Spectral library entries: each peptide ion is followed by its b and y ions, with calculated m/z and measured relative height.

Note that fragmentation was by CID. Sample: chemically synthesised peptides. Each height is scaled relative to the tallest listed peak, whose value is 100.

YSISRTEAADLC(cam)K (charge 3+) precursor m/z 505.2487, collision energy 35
251.103 | 8 "b2"; 419.209 | 4 "b7^2"; 420.228 | 3 "y3"; 454.727 | 2 "b8^2";
490.246 | 4 "b9^2"; 532.264 | 4 "y9^2"; 535.254 | 4 "y4"; 547.759 | 3 "b10^2";
575.780 | 17 "y10^2"; 606.292 | 4 "y5"; 607.320 | 2 "b5"; 632.322 | 100 "y11^2";
675.838 | 20 "y12^2"; 677.329 | 7 "y6"

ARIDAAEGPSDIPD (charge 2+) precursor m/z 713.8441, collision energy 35
231.098 | 36 "y2"; 344.182 | 2 "y3"; 456.257 | 1 "b4"; 527.294 | 3 "b5";
542.257 | 10 "b11^2"; 598.331 | 26 "b6"; 643.293 | 4 "y6"; 647.325 | 6 "b13^2";
678.326 | 1 "y13^2"; 700.315 | 9 "y7"; 727.373 | 11 "b7"; 784.395 | 3 "b8";
829.357 | 3 "y8"; 900.395 | 2 "y9"; 968.480 | 1 "b10"; 1083.506 | 6 "b11";
1196.591 | 100 "b12"

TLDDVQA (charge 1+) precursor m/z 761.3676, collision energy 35
218.114 | 2 "y2"; 317.182 | 7 "y3"; 330.166 | 13 "b3"; 432.209 | 3 "y4";
445.193 | 14 "b4"; 544.261 | 100 "b5"; 547.236 | 7 "y5"; 672.320 | 99 "b6"

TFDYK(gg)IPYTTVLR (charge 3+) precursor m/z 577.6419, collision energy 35
249.123 | 9 "b2"; 288.203 | 2 "y2"; 364.150 | 5 "b3"; 387.271 | 4 "y3";
425.245 | 100 "y7^2"; 441.721 | 13 "b6^2"; 481.787 | 10 "y8^2"; 488.319 | 6 "y4";
490.248 | 5 "b7^2"; 527.214 | 7 "b4"; 571.779 | 2 "b8^2"; 589.367 | 14 "y5";
602.856 | 7 "y9^2"; 622.303 | 3 "b9^2"; 672.827 | 1 "b10^2"; 684.388 | 5 "y10^2";
722.361 | 1 "b11^2"; 741.901 | 40 "y11^2"; 752.430 | 6 "y6"; 769.352 | 6 "b5";
815.435 | 1 "y12^2"; 849.483 | 28 "y7"; 882.436 | 36 "b6"; 962.567 | 2 "y8"

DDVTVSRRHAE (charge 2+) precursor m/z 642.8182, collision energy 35
356.156 | 2 "y3"; 431.177 | 1 "b4"; 478.257 | 2 "y8^2"; 512.258 | 5 "y4";
527.791 | 100 "y9^2"; 530.246 | 2 "b5"; 533.773 | 5 "b9^2"; 569.292 | 13 "b10^2";
585.305 | 41 "y10^2"; 617.278 | 4 "b6"; 773.379 | 1 "b7"; 929.480 | 2 "b8"

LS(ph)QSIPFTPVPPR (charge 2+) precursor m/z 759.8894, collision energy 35
369.224 | 8 "y3"; 512.303 | 6 "y9^2"; 565.346 | 5 "y5"; 609.264 | 5 "b5";
666.393 | 8 "y6"; 703.347 | 2 "y12^2"; 910.515 | 100 "y8"; 1150.554 | 2 "b10"

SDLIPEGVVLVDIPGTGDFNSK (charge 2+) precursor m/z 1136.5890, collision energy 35
429.234 | 2 "b4"; 495.256 | 2 "y4"; 667.305 | 3 "y6"; 712.351 | 1 "b7";
768.352 | 1 "y7"; 809.428 | 4 "y16^2"; 811.420 | 4 "b8"; 825.374 | 4 "y8";
873.949 | 1 "y17^2"; 910.488 | 6 "b9"; 922.427 | 100 "y9"; 979.017 | 4 "y19^2";
1023.572 | 9 "b10"; 1035.510 | 13 "y10"; 1122.641 | 12 "b11"; 1150.537 | 21 "y11";
1237.667 | 8 "b12"; 1249.606 | 12 "y12"; 1350.751 | 22 "b13"; 1362.690 | 13 "y13";
1447.804 | 2 "b14"; 1461.758 | 10 "y14"; 1560.827 | 2 "y15"; 1605.873 | 2 "b16";
1617.848 | 3 "y16"; 1843.944 | 13 "y18"

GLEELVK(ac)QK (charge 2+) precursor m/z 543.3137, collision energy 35
171.113 | 8 "b2"; 275.171 | 16 "y2"; 300.155 | 10 "b3"; 329.218 | 1 "y5^2";
429.198 | 19 "b4"; 445.277 | 100 "y3"; 458.261 | 31 "y7^2"; 514.803 | 13 "y8^2";
641.350 | 76 "b6"; 657.429 | 29 "y5"; 786.472 | 34 "y6"; 811.456 | 25 "b7";
915.515 | 16 "y7"; 939.515 | 23 "b8"

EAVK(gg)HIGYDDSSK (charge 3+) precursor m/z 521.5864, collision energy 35
201.087 | 3 "b2"; 300.155 | 1 "b3"; 321.177 | 36 "y3"; 340.180 | 1 "b5^2";
357.651 | 1 "y6^2"; 386.161 | 1 "y7^2"; 396.722 | 3 "b6^2"; 425.233 | 2 "b7^2";
436.204 | 21 "y4"; 442.703 | 45 "y8^2"; 506.764 | 4 "b8^2"; 511.233 | 61 "y9^2";
551.231 | 14 "y5"; 564.278 | 3 "b9^2"; 621.791 | 6 "b10^2"; 632.302 | 100 "y10^2";
665.307 | 2 "b11^2"; 679.352 | 5 "b5"; 681.836 | 38 "y11^2"; 708.823 | 7 "b12^2";
714.294 | 21 "y6"; 771.316 | 76 "y7"; 884.400 | 14 "y8"

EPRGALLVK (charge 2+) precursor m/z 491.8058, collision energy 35
246.181 | 1 "y2"; 427.285 | 100 "y8^2"; 737.430 | 4 "b7"; 836.499 | 5 "b8"

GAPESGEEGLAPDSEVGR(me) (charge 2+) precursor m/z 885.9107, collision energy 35
345.224 | 2 "y3"; 355.161 | 2 "b4"; 474.267 | 1 "y4"; 499.215 | 1 "b6";
561.299 | 6 "y5"; 628.257 | 6 "b7"; 676.326 | 2 "y6"; 708.834 | 3 "y14^2";
757.300 | 8 "b8"; 773.379 | 95 "y7"; 814.321 | 4 "b9"; 821.881 | 100 "y16^2";
844.416 | 66 "y8"; 857.400 | 2 "y17^2"; 927.405 | 29 "b10"; 957.500 | 8 "y9";
998.443 | 52 "b11"; 1014.521 | 24 "y10"; 1143.564 | 12 "y11"; 1210.522 | 3 "b13";
1272.607 | 5 "y12"; 1297.554 | 1 "b14"; 1329.628 | 7 "y13"; 1416.660 | 5 "y14";
1426.597 | 2 "b15"; 1525.665 | 3 "b16"; 1582.687 | 1 "b17"

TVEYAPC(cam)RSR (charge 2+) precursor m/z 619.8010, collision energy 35
201.123 | 6 "b2"; 262.151 | 6 "y2"; 330.166 | 1 "b3"; 338.171 | 16 "y5^2";
373.690 | 12 "y6^2"; 418.252 | 2 "y3"; 455.222 | 100 "y7^2"; 489.229 | 7 "b8^2";
493.229 | 8 "b4"; 519.743 | 23 "y8^2"; 564.266 | 6 "b5"; 569.277 | 9 "y9^2";
578.283 | 10 "y4"; 661.319 | 1 "b6"; 675.336 | 25 "y5"; 746.373 | 7 "y6";
909.436 | 3 "y7"; 977.451 | 7 "b8"; 1038.479 | 7 "y8"; 1064.483 | 7 "b9"

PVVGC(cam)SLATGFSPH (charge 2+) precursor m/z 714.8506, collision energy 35
253.130 | 34 "y2"; 296.197 | 19 "b3"; 340.162 | 31 "y3"; 353.218 | 10 "b4";
415.214 | 2 "y8^2"; 487.230 | 9 "y4"; 513.249 | 20 "b5"; 538.745 | 3 "y10^2";
544.251 | 63 "y5"; 567.256 | 3 "y11^2"; 600.281 | 11 "b6"; 616.790 | 30 "y12^2";
645.299 | 78 "y6"; 666.324 | 6 "y13^2"; 784.402 | 29 "b8"; 829.420 | 26 "y8";
885.450 | 22 "b9"; 916.452 | 50 "y9"; 942.471 | 6 "b10"; 1076.483 | 26 "y10";
1089.540 | 27 "b11"; 1133.504 | 100 "y11"; 1176.572 | 25 "b12"; 1232.573 | 88 "y12";
1273.625 | 3 "b13"; 1331.641 | 2 "y13"